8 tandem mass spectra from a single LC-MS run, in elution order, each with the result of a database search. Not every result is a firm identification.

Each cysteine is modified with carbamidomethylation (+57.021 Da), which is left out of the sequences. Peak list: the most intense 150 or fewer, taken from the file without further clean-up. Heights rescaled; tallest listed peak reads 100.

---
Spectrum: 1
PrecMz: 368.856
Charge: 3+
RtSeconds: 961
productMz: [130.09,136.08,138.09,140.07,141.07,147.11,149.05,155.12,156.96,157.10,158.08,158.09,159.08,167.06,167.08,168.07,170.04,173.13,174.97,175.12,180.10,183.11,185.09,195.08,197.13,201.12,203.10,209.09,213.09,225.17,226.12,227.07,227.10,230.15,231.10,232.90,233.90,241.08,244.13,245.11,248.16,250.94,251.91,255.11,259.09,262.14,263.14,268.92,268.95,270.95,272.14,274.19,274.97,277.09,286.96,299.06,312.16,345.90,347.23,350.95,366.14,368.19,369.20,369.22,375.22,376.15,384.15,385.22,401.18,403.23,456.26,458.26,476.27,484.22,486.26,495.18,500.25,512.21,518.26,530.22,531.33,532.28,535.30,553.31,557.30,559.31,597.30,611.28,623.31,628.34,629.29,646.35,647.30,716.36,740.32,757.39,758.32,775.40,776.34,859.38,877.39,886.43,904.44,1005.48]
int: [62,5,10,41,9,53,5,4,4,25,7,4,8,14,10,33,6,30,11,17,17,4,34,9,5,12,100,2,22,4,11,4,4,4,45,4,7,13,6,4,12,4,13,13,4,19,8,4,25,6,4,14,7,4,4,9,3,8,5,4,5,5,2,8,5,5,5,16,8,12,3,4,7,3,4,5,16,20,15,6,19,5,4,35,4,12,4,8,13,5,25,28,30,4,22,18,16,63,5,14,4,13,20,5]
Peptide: VTEEDRLDK (prob. 0.99)
Modifications: none | Calculated mass: 1103.5459 Da | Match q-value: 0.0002 | Protein: Complement C3 (C3, A0A9L0RG95)
Ions assigned:
130.09: y1-NH3
147.11: y1
173.13: a2
183.11: b2-H2O
201.12: b2
244.13: y2-H2O
245.11: y2-NH3
262.14: y2
312.16: b3-H2O
375.22: y3
385.22: int(DRL)
401.18: int(EDR)
500.25: int(DRLD)
530.22: int(EEDR)
531.33: y4
628.34: y5-H2O
646.35: y5
757.39: y6-H2O
775.40: y6
886.43: y7-H2O
904.44: y7
1005.48: y8

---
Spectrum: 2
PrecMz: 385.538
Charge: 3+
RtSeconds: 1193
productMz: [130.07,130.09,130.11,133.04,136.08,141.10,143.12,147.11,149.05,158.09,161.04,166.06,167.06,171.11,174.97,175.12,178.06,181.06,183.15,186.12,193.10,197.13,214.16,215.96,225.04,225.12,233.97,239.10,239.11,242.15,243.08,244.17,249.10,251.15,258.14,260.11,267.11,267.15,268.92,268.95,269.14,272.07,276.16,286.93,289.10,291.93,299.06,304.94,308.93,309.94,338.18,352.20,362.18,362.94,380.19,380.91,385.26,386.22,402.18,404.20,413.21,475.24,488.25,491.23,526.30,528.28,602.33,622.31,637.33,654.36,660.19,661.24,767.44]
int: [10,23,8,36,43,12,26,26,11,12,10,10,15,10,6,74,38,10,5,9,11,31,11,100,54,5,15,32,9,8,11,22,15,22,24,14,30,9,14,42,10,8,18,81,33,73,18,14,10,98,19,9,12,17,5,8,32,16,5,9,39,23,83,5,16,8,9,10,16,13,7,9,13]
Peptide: VCQIQIHEK (prob. 0.90)
Modifications: only the fixed ones | Calculated mass: 1153.5914 Da | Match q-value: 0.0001 | Protein: Antiviral innate immune response receptor RIG-I (RIGI, A0A9L0TQS8)
Ions assigned:
130.09: y1-NH3
133.04: imm. C(cam)
147.11: y1
258.14: y2-H2O
260.11: b2
276.16: y2
413.21: y3
526.30: y4
637.33: y5-NH3
654.36: y5
767.44: y6

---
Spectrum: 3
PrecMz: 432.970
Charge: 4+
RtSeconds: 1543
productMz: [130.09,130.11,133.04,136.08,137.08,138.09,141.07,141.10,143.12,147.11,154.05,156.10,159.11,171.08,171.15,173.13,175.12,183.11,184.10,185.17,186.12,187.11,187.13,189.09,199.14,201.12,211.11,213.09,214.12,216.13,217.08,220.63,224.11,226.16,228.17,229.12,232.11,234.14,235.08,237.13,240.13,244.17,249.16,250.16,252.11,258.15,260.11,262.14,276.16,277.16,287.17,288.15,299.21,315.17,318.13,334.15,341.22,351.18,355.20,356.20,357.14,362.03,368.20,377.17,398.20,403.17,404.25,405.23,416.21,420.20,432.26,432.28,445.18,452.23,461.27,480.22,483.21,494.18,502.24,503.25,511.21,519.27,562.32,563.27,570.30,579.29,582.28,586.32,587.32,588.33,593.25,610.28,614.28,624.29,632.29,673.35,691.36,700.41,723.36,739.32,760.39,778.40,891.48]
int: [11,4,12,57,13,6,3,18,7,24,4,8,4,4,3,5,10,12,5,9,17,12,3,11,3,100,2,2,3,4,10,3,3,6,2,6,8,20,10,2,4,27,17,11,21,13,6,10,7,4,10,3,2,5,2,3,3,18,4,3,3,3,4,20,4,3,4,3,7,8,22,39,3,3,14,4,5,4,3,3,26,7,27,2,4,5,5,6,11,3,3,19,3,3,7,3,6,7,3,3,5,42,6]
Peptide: DLNHVCVISETGKEK (prob. 0.99)
Modifications: only the fixed ones | Calculated mass: 1727.8512 Da | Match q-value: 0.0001
Ions assigned:
130.09: y1-NH3
133.04: imm. C(cam)
147.11: y1
201.12: a2
211.11: b2-H2O
229.12: b2
258.15: y2-H2O
276.16: y2
287.17: int(TGK)
315.17: a3
318.13: int(SET)
351.18: int(NHV)
404.25: y3
416.21: int(ETGK)
452.23: a4
461.27: y4
480.22: b4
511.21: int(NHVC)
562.32: y5
579.29: b5
673.35: y6-H2O
691.36: y6
739.32: b6
760.39: y7-H2O
778.40: y7
891.48: y8

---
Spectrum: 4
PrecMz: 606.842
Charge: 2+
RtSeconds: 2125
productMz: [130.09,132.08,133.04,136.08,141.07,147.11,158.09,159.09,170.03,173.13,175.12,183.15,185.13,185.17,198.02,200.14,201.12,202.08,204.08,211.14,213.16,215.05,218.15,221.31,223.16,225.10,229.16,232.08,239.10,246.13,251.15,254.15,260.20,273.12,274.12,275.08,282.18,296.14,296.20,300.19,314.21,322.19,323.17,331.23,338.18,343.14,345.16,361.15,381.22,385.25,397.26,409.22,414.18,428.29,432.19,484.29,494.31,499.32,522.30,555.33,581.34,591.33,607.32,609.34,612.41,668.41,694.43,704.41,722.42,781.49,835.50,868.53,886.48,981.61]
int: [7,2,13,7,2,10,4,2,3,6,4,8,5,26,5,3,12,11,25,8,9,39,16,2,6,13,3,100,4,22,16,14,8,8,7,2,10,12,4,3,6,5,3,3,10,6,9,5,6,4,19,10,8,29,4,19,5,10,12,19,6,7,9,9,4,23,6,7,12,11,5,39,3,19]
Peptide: ACISLLASHLK (prob. 0.99)
Modifications: only the fixed ones | Calculated mass: 1211.6696 Da | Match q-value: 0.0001 | Protein: Adenine phosphoribosyltransferase (APRT, F6RHD5)
Ions assigned:
130.09: y1-NH3
133.04: imm. C(cam)
147.11: y1
173.13: int(IS-CO)
185.13: int(LA)
201.12: int(IS)
204.08: a2
223.16: int(HL-CO)
225.10: int(SH)
232.08: b2
246.13: int(CI-CO)
251.15: int(HL)
260.20: y2
274.12: int(CI)
296.14: int(ASH)
296.20: int(ISL-H2O)
314.21: int(ISL)
338.18: int(SHL)
343.14: int(CIS-H2O)
345.16: b3
361.15: int(CIS)
385.25: int(SLLA)
397.26: y3
409.22: int(LASH)
414.18: b4-H2O
432.19: b4
484.29: y4
555.33: y5
668.41: y6
781.49: y7
868.53: y8
981.61: y9

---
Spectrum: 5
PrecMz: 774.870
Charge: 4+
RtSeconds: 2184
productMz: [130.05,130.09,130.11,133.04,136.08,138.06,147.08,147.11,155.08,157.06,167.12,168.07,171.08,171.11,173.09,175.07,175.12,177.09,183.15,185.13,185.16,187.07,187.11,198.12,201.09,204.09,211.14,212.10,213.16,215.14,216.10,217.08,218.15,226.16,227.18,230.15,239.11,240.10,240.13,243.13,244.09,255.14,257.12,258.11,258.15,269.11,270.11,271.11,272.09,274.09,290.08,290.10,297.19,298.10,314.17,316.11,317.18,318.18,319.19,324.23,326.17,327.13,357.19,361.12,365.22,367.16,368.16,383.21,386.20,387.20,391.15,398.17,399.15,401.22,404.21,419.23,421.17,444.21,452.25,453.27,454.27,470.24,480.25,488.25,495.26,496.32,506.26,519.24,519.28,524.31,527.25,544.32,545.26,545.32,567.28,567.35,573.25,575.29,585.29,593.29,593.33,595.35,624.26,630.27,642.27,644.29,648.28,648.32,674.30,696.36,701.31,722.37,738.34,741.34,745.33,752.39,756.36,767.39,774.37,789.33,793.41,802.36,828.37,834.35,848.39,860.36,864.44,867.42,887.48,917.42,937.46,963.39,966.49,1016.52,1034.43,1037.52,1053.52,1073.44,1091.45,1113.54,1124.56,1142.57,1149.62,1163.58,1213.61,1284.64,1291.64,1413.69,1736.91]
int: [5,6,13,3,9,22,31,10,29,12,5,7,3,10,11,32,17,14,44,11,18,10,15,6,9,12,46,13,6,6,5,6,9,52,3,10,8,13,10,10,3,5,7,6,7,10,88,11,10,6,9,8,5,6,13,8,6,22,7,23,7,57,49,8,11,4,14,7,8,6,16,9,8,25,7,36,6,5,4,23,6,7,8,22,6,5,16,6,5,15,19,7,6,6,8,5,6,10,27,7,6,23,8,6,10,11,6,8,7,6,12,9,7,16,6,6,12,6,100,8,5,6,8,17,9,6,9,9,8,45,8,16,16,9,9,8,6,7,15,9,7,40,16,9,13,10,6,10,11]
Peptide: SSDTKEGEEAGPGDPLLEAAPKPGDEKDVSA (prob. 0.99)
Modifications: none | Calculated mass: 3095.4419 Da | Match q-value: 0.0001 | Protein: Hsp90 co-chaperone Cdc37 (CDC37, A0A9L0S7L3)
Ions assigned:
147.08: a2
157.06: b2-H2O
175.07: b2
177.09: y2
212.10: int(GPG)
240.10: int(EAG-H2O)
240.13: int(AAP)
258.11: int(EAG)
258.15: y3-H2O
270.11: int(PGD)
271.11: int(PGD)+i
272.09: b3-H2O
290.10: b3
297.19: int(APK)
298.10: int(EGE-H2O)
314.17: int(LEA)
316.11: int(EGE)
324.23: int(PLL)
326.17: int(DPL)
327.13: int(GPGD)
367.16: int(PGDP)
391.15: b4
399.15: int(PGDE)
444.21: int(KEGE)
453.27: int(PLLE)
454.27: int(PLLE)+i
480.25: int(PGDPL)
495.26: int(PKPGD)
519.24: b5
519.28: y5
524.31: int(PLLEA)
527.25: int(PGDEK)
593.33: int(PGDPLL)
595.35: int(PLLEAA)
630.27: b6-H2O
642.27: int(PGDEKD)
648.28: b6
648.32: y6
745.33: y7-H2O
802.36: y8-H2O
834.35: b8
917.42: y9
963.39: b9
1034.43: b10
1073.44: b11-H2O
1091.45: b11
1124.56: y11-H2O
1142.57: y11
1213.61: y12
1284.64: y13
1413.69: y14
1736.91: y17

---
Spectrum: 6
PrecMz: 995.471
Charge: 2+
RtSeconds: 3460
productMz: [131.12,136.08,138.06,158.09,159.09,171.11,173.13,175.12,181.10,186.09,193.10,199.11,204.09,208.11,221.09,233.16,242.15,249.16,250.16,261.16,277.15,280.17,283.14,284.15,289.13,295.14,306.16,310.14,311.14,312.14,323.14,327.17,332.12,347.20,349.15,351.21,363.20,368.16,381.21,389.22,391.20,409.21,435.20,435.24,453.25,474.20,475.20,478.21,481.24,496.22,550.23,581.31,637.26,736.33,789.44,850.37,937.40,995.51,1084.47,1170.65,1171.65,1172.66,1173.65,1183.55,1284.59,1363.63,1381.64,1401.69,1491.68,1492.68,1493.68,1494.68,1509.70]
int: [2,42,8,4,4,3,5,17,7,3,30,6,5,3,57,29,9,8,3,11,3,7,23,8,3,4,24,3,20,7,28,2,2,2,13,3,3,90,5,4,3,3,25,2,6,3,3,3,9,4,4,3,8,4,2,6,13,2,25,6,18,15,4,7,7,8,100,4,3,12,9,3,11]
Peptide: GYFIQPTVFSNVSDEMR (prob. 0.99)
Modifications: none | Calculated mass: 1988.9302 Da | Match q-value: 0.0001 | Protein: Aldehyde dehydrogenase 1A1 (ALDH1A1, P15437)
Ions assigned:
136.08: imm. Y
158.09: y1-NH3
171.11: int(PT-CO)
175.12: y1
181.10: int(PT-H2O)
193.10: a2
199.11: int(PT)
221.09: b2
233.16: int(FI-CO)
242.15: int(IQ)
261.16: int(FI)
289.13: y2-NH3
306.16: y2
327.17: int(QPT)
349.15: int(FSN)
368.16: b3
389.22: int(FIQ)
435.20: y3
453.25: a4
481.24: b4
550.23: y4
637.26: y5
736.33: y6
850.37: y7
937.40: y8
1084.47: y9
1183.55: y10
1284.59: y11
1363.63: y12-H2O
1381.64: y12
1491.68: y13-H2O
1492.68: y13-NH3
1493.68: y13-NH3+i
1494.68: y13-NH3+2i
1509.70: y13
Probably co-isolated: FYYIDDPNGLEVTITAR (2+, m/z 994.00): b2 311.14, y3 347.20, b3 474.20, y7 789.44, y11 1170.65

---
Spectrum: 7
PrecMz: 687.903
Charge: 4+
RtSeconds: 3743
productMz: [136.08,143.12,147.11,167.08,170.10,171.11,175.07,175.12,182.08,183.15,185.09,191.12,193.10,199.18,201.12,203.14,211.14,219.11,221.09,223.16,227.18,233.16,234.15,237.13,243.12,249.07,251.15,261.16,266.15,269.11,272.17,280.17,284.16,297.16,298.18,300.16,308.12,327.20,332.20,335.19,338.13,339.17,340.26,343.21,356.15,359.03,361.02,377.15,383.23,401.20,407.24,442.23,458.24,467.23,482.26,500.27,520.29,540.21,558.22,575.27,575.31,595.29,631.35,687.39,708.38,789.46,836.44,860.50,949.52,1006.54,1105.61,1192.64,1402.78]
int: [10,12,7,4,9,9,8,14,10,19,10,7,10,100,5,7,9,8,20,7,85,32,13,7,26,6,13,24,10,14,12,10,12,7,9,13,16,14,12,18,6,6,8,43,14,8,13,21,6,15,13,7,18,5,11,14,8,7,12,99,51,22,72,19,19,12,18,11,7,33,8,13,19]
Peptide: LLLFAPSVVHLGVPLSVGLQLHDAPR (prob. 0.99)
Modifications: none | Calculated mass: 2747.5850 Da | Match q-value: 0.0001 | Protein: C4a anaphylatoxin (LOC100059239, A0A9L0R7H5)
Ions assigned:
175.12: y1
199.18: a2
227.18: b2
266.15: int(PSV-H2O)
272.17: y2
280.17: int(PLS-H2O)
284.16: int(PSV)
298.18: int(PLS)
332.20: int(LFA)
340.26: b3
343.21: y3
383.23: int(PSVV)
407.24: int(VHLG)
458.24: y4
520.29: int(PSVVH)
595.29: y5
708.38: y6
836.44: y7
949.52: y8
1006.54: y9
1105.61: y10
1192.64: y11
1402.78: y13

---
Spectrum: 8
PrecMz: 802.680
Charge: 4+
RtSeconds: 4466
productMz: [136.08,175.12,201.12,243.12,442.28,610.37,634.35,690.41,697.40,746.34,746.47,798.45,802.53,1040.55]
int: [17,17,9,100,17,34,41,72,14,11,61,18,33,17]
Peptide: VTGAQLQQIQASLLGSMEQALGGQTSPAPAVR (prob. 0.60); or other (prob. 0.40)
Ions assigned:
175.12: y1
201.12: b2
442.28: y4
610.37: y6
697.40: y7
798.45: y8
1040.55: y11

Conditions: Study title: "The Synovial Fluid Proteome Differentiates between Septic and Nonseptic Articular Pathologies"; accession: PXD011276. The sample analysed here came from Equus caballus. Recorded for this sample: material: synovial fluid; health: healthy; collection: post mortem, abattoir; extract: ProteoMiner low-abundance protein enrichment, on-bead tryptic digest. The proteins had been digested by trypsin. The instrument in this experiment was Q Exactive.